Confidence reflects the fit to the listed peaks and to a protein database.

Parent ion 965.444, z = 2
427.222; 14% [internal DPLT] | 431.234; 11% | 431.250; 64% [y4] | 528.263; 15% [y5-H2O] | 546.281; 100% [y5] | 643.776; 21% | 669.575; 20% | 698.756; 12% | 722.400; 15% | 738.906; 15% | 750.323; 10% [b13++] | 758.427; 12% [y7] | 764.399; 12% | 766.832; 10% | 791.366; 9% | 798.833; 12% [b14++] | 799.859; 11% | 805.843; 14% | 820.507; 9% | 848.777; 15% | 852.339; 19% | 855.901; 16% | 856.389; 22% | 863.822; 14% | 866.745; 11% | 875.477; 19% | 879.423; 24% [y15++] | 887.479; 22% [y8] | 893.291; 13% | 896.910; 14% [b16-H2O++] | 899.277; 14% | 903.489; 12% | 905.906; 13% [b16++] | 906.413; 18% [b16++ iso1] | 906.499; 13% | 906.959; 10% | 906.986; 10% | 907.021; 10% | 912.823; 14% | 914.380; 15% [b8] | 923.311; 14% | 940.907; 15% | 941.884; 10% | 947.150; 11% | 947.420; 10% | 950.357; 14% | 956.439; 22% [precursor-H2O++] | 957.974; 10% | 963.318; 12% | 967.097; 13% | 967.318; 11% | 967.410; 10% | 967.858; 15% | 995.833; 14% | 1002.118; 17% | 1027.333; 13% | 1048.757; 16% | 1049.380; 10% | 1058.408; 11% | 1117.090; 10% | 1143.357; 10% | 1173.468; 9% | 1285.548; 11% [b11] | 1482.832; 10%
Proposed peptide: GDPKEEEEEELVDPLTT [confident, 99%]
Elemental formula: C81H128N18O36; Monoisotopic mass: 1928.8739 Da; Cleavages seen: 9 of 16; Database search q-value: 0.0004; From protein: Cytochrome b-c1 complex subunit 6, mitochondrial (Uqcrh, P99028); Residues the ladder does not order: G1-D2, P3-E8, L15-T16

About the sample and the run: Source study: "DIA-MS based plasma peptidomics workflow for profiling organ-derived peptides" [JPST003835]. This sample is of Mus musculus origin. Sample conditions: material: liver; extract: endogenous peptide extract. Digestion protocol: none (no protease). The peptides were measured on timsTOF HT.